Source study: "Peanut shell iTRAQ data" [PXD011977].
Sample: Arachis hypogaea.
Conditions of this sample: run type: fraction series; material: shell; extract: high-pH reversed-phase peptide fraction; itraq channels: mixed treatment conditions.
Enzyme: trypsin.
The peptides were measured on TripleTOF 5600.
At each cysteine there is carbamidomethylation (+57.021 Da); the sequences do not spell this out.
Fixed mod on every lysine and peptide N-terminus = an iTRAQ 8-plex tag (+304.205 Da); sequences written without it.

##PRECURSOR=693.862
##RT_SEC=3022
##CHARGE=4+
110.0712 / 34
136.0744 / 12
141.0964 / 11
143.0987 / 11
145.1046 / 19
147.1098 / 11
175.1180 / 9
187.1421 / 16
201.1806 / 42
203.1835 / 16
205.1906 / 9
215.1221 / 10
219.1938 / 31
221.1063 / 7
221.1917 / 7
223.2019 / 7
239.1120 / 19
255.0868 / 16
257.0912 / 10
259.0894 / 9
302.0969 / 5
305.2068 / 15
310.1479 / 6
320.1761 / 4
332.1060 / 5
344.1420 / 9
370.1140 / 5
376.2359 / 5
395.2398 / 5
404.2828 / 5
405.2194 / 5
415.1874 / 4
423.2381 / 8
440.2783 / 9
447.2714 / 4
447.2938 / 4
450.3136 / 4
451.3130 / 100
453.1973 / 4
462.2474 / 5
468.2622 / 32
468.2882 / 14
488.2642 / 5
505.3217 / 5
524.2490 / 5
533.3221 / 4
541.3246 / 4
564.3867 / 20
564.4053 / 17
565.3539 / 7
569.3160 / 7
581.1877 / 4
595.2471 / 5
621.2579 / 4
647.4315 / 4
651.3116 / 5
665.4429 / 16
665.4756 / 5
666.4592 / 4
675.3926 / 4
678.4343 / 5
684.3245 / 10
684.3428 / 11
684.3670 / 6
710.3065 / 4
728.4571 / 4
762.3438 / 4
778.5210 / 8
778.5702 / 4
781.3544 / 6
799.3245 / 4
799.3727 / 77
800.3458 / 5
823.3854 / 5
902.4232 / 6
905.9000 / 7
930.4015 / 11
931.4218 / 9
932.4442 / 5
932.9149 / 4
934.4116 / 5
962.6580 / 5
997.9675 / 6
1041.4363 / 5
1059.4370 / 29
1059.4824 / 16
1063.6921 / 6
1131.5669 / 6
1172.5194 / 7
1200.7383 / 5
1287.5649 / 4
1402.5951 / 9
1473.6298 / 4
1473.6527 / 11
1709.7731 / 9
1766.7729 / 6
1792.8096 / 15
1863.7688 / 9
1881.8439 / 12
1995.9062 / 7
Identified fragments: 110.0712 imm. H, 136.0744 imm. Y, 302.0969 DDA internal, 310.1479 HTA internal, 332.1060 TDD internal, 344.1420 LDD internal, 440.2783 a1, 451.3130 y1, 541.3246 a2, 564.4053 y2, 569.3160 b2, 647.4315 y3-18, 665.4429 y3, 684.3428 b3, 778.5210 y4, 781.3544 b4-18, 799.3727 b4, 905.9000 b13^2+, 930.4015 b5, 962.6580 y6, 997.9675 b15^2+, 1041.4363 b6-18, 1059.4370 b6, 1063.6921 y7, 1172.5194 b7, 1200.7383 y8, 1287.5649 b8, 1402.5951 b9, 1473.6298 b10, 1709.7731 b12, 1792.8096 b13-18, 1881.8439 b14
Best hit: YTDDMELDDAVHTAILTLK, probability 99%
Share of listed intensity explained: 44%; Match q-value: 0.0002; Precursor neutral mass: 2771.419 Da; Order taken from the database: Y1-T2